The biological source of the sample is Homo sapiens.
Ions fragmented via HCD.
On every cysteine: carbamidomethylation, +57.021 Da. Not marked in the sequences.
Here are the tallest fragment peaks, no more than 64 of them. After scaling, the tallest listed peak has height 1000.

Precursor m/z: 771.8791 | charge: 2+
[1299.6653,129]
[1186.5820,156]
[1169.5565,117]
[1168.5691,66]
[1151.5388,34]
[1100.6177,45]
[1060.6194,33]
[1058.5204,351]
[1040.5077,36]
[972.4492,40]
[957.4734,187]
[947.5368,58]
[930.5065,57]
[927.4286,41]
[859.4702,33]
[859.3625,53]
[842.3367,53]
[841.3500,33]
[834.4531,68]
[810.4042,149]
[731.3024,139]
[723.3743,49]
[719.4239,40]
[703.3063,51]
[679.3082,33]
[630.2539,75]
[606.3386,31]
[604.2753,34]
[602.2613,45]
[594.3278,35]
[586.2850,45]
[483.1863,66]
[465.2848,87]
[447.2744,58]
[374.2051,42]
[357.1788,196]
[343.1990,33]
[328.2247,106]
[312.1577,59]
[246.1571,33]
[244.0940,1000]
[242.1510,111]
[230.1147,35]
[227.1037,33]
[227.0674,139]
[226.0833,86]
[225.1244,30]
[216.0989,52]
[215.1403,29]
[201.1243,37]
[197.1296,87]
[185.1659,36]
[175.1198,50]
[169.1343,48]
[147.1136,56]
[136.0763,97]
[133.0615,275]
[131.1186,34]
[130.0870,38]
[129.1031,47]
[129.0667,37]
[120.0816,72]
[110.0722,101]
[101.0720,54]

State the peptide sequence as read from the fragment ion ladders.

A precursor at m/z 771.8791 with charge 2+ means a neutral mass of 1541.744 Da.

y series from the C-terminal end, starting value H2O + H+ (19.018):
y 328.2247: +309.2069 = an open gap
y 465.2848: +137.0601 = H
y 594.3278: +129.0430 = E
y 723.3743: +129.0465 = E
y 810.4042: +87.0299 = S
y 957.4734: +147.0692 = F
y 1058.5204: +101.0470 = T
y 1186.5820: +128.0616 = Q
y 1299.6653: +113.0833 = L/I
Final y -> MH+: 243.09 = a gap that fits D + Q, or E + N, or G + W (order open)

b series, reading in from the N-terminus, initial value a proton (1.007):
b2 244.0940: +243.0867 = a gap that fits D + Q, or E + N, or G + W (order open)
b3 357.1788: +113.0848 = L/I
b5 586.2850: +229.1062 = a gap that fits Q + T (order open)

Putting the steps together: <gap 243.0867>LQTFSEEH<gap 309.2069>. This is not a full sequence. Each L may be isoleucine.

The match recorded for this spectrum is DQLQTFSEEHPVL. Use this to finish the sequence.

- DQ: calculated 243.086, observed 243.0867
- PVL: calculated 309.205, observed 309.2069
The whole peptide comes to 1541.736 Da, against 1541.744 measured.

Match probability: 0.99
Labelled peaks: 244.09 -> b2, 1058.52 -> y9, 357.18 -> b3, 957.47 -> y8, 1186.58 -> y10, 810.40 -> y7, 227.07 -> b2-NH3, 1299.67 -> y11, 1169.56 -> y10-NH3, 242.15 -> internal QL, 328.22 -> y3, 110.07 -> imm H, 197.13 -> internal PV, 465.28 -> y4, 226.08 -> b2-H2O, 120.08 -> imm F, 483.19 -> internal SEEH, 1168.57 -> y10-H2O, 447.27 -> y4-H2O, 101.07 -> imm Q, 216.10 -> a2, 723.37 -> y6, 169.13 -> internal PV-CO, 586.29 -> b5, 1040.51 -> y9-H2O, 230.11 -> internal QT, 594.33 -> y5, 343.20 -> internal LQT